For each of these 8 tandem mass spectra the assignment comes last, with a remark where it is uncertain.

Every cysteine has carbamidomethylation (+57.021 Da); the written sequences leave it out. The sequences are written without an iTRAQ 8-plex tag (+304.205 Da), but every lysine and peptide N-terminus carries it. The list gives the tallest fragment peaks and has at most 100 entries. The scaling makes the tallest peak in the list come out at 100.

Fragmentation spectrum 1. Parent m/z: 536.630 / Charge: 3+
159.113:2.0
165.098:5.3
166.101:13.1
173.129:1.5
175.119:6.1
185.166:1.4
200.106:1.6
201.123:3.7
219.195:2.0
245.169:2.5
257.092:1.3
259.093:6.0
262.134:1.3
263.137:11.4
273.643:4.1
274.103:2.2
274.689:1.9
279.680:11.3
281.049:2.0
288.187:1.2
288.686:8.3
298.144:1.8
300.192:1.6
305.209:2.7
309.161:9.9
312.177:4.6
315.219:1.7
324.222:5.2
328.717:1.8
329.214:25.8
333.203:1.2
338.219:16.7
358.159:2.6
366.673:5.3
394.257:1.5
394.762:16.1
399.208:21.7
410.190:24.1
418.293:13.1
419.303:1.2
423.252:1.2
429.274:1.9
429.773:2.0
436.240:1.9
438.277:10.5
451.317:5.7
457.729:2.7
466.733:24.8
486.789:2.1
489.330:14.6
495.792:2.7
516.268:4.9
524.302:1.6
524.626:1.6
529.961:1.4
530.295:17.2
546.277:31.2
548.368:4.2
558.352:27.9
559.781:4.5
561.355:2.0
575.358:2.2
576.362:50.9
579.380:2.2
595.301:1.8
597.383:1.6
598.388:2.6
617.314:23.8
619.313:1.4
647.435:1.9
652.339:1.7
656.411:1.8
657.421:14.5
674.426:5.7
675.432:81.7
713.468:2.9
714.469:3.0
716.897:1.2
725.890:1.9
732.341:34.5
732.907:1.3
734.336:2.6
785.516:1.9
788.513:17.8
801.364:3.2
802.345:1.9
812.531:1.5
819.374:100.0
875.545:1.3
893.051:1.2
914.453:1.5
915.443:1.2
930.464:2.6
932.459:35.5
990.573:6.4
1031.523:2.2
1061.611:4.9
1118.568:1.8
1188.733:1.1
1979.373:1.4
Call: LASVLSDAFSHR isolated at M+1 (firm)
Matched intensity: 74%
From protein: Conserved Oligomeric Golgi complex subunit 6 C-terminal domain-containing protein (PHATRDRAFT_44715, B7FVD5)
Annotated peaks:
ion	m/z
y_1+	175.119
y_2+	312.177
y_3+	399.208
y_3++	200.106
y_4+	546.277
y_4++	273.643
y_5+	617.314
y_5++	309.161
y_6+	732.341
y_6++	366.673
y_7+	819.374
y_7++	410.190
y_8+	932.459
y_8++	466.733
y_9+	1031.523
y_9++	516.268
y_10+	1118.568
y_10++	559.781
y_11++	595.301
b_1+	418.293
b_2+	489.330
b_3+	576.362
b_4+	675.432
b_5+	788.513
b_6+	875.545
b_7+	990.573
b_8+	1061.611
b_11++	716.897
y_6-NH3++	358.159
y_7-H2O+	801.364
y_7-NH3+	802.345
y_8-H2O+	914.453
y_8-NH3+	915.443
y_8-H2O++	457.729
b_3-H2O+	558.352
b_4-H2O+	657.421
a_3+	548.368
a_4+	647.435
parent-H2O+++	530.295
internal LS-CO	173.129
internal LS	201.123
internal SDA	274.103
internal SVL	300.192
whole tag	305.209

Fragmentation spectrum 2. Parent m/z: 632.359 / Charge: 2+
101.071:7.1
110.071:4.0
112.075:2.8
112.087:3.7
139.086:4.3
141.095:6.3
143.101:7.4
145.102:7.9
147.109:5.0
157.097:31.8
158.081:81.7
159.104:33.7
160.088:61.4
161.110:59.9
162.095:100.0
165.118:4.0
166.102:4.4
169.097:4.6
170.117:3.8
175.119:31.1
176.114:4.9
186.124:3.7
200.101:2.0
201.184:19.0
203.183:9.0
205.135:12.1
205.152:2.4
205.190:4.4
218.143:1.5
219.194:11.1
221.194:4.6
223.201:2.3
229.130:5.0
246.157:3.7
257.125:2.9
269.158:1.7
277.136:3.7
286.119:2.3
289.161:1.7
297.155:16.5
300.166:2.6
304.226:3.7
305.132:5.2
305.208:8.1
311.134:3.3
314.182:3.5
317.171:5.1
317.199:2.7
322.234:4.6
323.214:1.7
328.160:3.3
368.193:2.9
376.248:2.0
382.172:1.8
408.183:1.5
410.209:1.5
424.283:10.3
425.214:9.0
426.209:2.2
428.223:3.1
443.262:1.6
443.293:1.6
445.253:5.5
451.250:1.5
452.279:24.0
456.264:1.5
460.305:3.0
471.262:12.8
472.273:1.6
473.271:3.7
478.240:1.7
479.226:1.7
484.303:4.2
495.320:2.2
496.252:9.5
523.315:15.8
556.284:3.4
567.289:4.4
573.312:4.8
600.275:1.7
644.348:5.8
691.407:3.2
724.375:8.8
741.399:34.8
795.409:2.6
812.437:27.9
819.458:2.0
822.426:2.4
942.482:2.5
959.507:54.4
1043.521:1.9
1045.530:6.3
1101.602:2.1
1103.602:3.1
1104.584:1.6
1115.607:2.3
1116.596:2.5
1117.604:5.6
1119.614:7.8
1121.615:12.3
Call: FAPAQQAAR (firm)
Matched intensity: 27%
From protein: Fucoxanthin-chlorophyll a-c binding protein B, chloroplastic (FCPB, Q08585)
Annotated peaks:
ion	m/z
y_1+	175.119
y_2+	246.157
y_3+	317.199
y_4+	445.253
y_5+	573.312
y_6+	644.348
y_7+	741.399
y_8+	812.437
b_1+	452.279
b_2+	523.315
b_4+	691.407
b_5+	819.458
y_2-NH3+	229.130
y_3-NH3+	300.166
y_4-NH3+	428.223
y_5-NH3+	556.284
y_7-NH3+	724.375
y_8-NH3+	795.409
a_1+	424.283
a_2+	495.320
internal PAQ	297.155
internal AQQ	328.160
internal APAQ	368.193
internal PAQQ	425.214
internal PAQQA	496.252
internal PAQQAA	567.289
immonium Q	101.071
immonium R-NH3	112.087

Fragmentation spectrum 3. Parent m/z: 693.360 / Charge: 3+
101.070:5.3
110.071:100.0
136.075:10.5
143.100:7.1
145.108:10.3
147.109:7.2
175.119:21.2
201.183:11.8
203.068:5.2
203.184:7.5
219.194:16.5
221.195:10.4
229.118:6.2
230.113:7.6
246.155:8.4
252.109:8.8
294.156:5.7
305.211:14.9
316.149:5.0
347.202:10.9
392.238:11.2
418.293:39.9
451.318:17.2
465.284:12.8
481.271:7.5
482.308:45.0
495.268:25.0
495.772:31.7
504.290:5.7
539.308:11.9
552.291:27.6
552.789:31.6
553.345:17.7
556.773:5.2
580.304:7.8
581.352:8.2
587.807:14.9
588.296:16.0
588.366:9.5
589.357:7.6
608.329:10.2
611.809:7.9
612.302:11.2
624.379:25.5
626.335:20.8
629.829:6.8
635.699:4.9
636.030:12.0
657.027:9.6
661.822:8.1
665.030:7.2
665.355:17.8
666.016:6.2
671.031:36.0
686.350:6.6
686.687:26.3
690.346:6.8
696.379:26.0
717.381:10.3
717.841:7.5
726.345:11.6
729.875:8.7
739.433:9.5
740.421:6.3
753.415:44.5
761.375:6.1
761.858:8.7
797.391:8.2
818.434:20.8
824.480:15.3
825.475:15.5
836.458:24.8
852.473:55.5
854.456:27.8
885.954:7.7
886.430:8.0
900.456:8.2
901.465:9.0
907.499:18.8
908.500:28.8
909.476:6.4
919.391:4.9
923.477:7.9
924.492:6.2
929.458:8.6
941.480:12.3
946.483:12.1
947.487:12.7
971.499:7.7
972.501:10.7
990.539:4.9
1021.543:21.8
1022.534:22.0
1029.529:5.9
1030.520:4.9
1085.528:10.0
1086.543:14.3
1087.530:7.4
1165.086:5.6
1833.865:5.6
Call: SFSLDSSTQTEQLTAR isolated at M+3 (firm)
Matched intensity: 21%
From protein: SHSP domain-containing protein (PHATRDRAFT_46448, B7G195)
Annotated peaks:
ion	m/z
y_1+	175.119
y_2+	246.155
y_3+	347.202
y_6+	717.381
y_7+	818.434
y_8+	946.483
b_1+	392.238
b_2+	539.308
b_3+	626.335
b_4+	739.433
b_5+	854.456
b_6+	941.480
y_8-NH3+	929.458
y_9-H2O+	1029.529
y_9-NH3+	1030.520
b_3-H2O+	608.329
b_5-H2O+	836.458
b_6-H2O+	923.477
parent-H2O+++	686.350
parent-NH3+++	686.687
immonium Q	101.070
whole tag	305.211
y_8+ isotope	947.487

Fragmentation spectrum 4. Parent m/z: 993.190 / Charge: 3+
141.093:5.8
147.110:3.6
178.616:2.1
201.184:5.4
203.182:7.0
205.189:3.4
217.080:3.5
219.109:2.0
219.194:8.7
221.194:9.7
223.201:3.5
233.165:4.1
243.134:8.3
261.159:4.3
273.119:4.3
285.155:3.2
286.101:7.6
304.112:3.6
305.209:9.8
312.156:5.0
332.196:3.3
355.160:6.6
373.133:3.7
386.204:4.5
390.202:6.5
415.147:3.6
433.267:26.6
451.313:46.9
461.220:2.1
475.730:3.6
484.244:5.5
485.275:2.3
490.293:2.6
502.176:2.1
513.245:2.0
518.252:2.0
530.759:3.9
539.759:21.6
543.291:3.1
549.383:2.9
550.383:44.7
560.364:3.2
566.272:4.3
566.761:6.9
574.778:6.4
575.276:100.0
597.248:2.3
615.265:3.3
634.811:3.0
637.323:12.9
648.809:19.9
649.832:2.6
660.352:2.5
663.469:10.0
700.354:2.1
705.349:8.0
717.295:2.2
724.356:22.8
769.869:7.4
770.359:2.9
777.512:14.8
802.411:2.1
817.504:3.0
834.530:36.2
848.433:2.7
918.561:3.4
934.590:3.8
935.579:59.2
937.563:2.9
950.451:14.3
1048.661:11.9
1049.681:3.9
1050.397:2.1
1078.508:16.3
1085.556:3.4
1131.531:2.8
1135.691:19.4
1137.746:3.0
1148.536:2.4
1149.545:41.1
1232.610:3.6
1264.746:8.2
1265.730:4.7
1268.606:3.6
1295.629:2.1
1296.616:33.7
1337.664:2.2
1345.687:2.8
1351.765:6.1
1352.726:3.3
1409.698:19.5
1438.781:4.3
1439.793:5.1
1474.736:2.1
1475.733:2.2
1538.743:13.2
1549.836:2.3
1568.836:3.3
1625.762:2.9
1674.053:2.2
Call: QGM[+15.9949]SPEQAFLESSESITGNIVK isolated at M+1 (firm)
Matched intensity: 62%
Annotated peaks:
ion	m/z
y_1+	451.313
y_2+	550.383
y_3+	663.469
y_4+	777.512
y_5+	834.530
y_6+	935.579
y_7+	1048.661
y_8+	1135.691
y_9+	1264.746
y_10+	1351.765
y_11+	1438.781
b_1+	433.267
b_2+	490.293
b_3+	637.323
b_4+	724.356
b_6+	950.451
b_7+	1078.508
b_8+	1149.545
b_9+	1296.616
b_10+	1409.698
b_11+	1538.743
b_12+	1625.762
y_5-NH3+	817.504
y_6-NH3+	918.561
y_12-H2O+	1549.836
b_8-H2O+	1131.531
b_9-CH4SO+	1232.610
b_11-CH4SO+	1474.736
internal ES	217.080
internal FL-CO	233.165
internal LE	243.134
internal FL	261.159
internal TGN	273.119
internal GNI	285.155
internal ESS-H2O	286.101
internal ESS	304.112
internal AFL	332.196
internal PEQ	355.160
internal ITGN	386.204
internal FLE	390.202
whole tag	305.209
y_11+ isotope	1439.793
b_11-CH4SO+ isotope	1475.733

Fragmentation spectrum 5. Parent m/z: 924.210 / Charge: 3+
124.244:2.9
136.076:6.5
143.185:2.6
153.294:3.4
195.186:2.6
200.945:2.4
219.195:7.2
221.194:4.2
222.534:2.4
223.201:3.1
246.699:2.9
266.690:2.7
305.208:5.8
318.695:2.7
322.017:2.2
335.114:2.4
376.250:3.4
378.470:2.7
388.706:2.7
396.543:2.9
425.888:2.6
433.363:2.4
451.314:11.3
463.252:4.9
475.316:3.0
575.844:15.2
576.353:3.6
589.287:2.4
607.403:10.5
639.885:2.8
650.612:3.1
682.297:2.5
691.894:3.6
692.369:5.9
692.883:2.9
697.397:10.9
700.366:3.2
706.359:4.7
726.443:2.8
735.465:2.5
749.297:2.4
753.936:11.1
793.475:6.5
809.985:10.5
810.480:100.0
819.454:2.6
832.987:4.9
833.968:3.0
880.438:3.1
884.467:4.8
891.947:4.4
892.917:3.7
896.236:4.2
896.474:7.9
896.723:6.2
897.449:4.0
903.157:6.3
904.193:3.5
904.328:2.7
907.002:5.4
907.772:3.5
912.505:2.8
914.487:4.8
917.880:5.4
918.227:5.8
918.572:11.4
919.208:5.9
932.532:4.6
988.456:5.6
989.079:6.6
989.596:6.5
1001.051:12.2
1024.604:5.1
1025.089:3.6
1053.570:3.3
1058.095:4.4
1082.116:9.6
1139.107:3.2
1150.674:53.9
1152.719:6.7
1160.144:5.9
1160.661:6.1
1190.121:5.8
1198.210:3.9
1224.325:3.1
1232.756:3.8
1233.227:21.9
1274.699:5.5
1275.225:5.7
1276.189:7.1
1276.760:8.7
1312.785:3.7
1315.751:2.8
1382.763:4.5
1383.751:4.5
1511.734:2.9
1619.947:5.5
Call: AVENKQDLIPFIADGVK isolated at M+1 (good)
Matched intensity: 43%
From protein: enoyl-CoA hydratase (PHATRDRAFT_35240, B7FXY5)
Annotated peaks:
ion	m/z
y_1+	451.314
y_3+	607.403
y_5+	793.475
y_8+	1150.674
y_8++	575.844
b_1+	376.250
b_2+	475.316
b_6++	639.885
b_7++	697.397
b_8++	753.936
b_9+	1619.947
b_9++	810.480
b_11++	932.532
b_12++	989.079
b_13++	1024.604
b_14++	1082.116
b_16++	1160.144
parent-H2O+++	917.880

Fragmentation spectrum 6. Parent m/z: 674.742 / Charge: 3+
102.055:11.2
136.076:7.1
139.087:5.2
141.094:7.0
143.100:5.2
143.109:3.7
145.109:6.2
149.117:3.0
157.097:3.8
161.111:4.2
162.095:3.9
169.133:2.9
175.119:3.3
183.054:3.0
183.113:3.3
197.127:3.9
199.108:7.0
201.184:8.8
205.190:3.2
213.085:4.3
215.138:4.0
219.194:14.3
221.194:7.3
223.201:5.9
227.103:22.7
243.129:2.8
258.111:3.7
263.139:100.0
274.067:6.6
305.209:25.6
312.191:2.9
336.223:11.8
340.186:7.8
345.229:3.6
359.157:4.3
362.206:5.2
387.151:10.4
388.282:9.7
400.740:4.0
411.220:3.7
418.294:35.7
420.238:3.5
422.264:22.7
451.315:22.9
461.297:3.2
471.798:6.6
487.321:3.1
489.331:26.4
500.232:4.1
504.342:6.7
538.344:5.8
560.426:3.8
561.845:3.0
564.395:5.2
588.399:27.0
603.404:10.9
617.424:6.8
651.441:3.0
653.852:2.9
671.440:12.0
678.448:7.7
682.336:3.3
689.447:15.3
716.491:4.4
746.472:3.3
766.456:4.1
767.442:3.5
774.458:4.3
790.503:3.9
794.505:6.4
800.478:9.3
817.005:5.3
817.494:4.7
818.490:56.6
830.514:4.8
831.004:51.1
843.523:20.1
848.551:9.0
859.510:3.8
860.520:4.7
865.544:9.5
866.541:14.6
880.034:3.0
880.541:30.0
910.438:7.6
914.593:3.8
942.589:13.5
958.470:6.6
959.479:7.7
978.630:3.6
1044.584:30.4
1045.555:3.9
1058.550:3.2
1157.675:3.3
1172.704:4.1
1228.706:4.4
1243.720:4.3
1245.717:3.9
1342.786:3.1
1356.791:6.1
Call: IAVTEPEIAKVPF (firm)
Matched intensity: 59%
From protein: Methionine synthase (METH, B7GBG7)
Annotated peaks:
ion	m/z
y_2+	263.139
y_3+	362.206
y_4+	794.505
y_5+	865.544
y_6+	978.630
y_11++	767.442
b_1+	418.294
b_2+	489.331
b_3+	588.399
b_4+	689.447
b_5+	818.490
b_7+	1044.584
b_8+	1157.675
b_9+	1228.706
b_10++	831.004
b_11++	880.541
b_4-H2O+	671.440
b_5-H2O+	800.478
internal VP-CO	169.133
internal VP	197.127
internal EP-CO	199.108
internal EP	227.103
internal PEI	340.186
internal PEIA	411.220
internal AK	504.342
internal IAK	617.424
internal IAKV	716.491
internal EIAK	746.472
internal PEIAK	843.523
internal PEIAKV	942.589
immonium E	102.055
whole tag	305.209

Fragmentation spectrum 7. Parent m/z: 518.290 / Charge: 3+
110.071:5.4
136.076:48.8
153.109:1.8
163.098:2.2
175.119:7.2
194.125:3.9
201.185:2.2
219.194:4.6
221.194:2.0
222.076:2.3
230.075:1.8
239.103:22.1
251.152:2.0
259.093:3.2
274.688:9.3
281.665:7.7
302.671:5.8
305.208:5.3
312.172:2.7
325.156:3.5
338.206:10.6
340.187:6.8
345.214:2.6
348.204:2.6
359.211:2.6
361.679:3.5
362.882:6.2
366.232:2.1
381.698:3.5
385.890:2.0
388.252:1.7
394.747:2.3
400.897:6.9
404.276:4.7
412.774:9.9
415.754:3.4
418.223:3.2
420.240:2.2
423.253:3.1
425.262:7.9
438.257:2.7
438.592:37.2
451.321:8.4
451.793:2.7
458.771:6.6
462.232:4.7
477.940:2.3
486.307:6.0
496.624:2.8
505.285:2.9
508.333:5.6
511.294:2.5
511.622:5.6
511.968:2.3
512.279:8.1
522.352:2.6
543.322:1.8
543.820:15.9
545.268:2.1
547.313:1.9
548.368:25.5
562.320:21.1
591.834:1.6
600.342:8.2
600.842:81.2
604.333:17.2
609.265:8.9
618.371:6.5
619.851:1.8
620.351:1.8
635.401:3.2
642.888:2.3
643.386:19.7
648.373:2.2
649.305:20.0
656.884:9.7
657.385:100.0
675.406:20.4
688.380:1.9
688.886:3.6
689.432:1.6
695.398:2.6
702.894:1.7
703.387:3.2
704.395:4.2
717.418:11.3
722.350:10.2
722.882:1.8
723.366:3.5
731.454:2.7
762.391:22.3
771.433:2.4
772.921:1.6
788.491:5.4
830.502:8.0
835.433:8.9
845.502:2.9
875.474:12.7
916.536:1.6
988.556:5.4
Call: GGQGILLM[+15.9949]AESR isolated at M+1 (fair)
Annotated peaks:
ion	m/z
y_1+	175.119
y_4+	462.232
y_5+	609.265
y_6+	722.350
y_6++	361.679
y_7+	835.433
y_7++	418.223
b_3+	547.313
b_4+	604.333
b_5+	717.418
b_6+	830.502
y_5-CH4SO+	545.268
y_7-CH4SO+	771.433
parent-CH4SO+++	496.624
parent-NH3+++	512.279

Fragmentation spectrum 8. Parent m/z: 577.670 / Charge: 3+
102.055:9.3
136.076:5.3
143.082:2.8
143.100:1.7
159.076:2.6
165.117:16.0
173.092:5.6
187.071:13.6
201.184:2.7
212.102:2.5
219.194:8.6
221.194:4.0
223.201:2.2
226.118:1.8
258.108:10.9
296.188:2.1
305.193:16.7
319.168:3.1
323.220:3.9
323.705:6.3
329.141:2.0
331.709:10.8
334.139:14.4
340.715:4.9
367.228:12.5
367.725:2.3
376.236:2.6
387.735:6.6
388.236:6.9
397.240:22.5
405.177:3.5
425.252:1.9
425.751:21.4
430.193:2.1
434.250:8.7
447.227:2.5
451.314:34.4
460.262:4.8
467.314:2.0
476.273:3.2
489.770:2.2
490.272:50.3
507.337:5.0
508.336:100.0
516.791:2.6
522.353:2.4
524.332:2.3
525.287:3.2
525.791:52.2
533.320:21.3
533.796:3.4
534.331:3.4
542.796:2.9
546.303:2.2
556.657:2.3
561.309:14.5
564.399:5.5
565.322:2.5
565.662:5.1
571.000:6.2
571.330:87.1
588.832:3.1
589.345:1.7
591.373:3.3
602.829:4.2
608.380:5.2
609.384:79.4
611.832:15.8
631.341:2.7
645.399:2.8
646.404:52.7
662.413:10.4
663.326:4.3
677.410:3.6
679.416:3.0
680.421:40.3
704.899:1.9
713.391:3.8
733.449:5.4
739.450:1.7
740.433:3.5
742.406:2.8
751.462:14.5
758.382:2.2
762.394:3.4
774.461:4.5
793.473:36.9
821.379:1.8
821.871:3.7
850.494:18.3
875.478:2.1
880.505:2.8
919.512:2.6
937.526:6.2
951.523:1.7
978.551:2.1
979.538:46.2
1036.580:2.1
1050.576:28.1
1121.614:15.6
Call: EVLFGEAATGK isolated at M+1 (firm)
Matched intensity: 66%
From protein: Uncharacterized protein (PHATRDRAFT_38299, B7G5H8)
Annotated peaks:
ion	m/z
y_1+	451.314
y_2+	508.336
y_3+	609.384
y_3++	305.193
y_4+	680.421
y_4++	340.715
y_5+	751.462
y_5++	376.236
y_6+	880.505
y_7+	937.526
y_8++	542.796
b_1+	434.250
b_2+	533.320
b_3+	646.404
b_4+	793.473
b_5+	850.494
b_6+	979.538
b_7+	1050.576
b_8+	1121.614
y_3-H2O+	591.373
y_3-H2O++	296.188
y_4-H2O+	662.413
y_4-H2O++	331.709
y_5-H2O+	733.449
y_5-H2O++	367.228
y_5-NH3++	367.725
y_7-H2O+	919.512
y_7-H2O++	460.262
y_8-H2O++	533.796
parent-H2O+++	571.330
internal AA	143.082
internal TG	159.076
internal AT	173.092
internal GE	187.071
internal GEA	258.108
internal FGE	334.139
internal FGEA	405.177
immonium E	102.055

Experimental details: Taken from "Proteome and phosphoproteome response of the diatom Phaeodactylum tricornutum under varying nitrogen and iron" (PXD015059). This one is from Phaeodactylum tricornutum. Cleaved with trypsin. Instrument | LTQ Orbitrap Velos.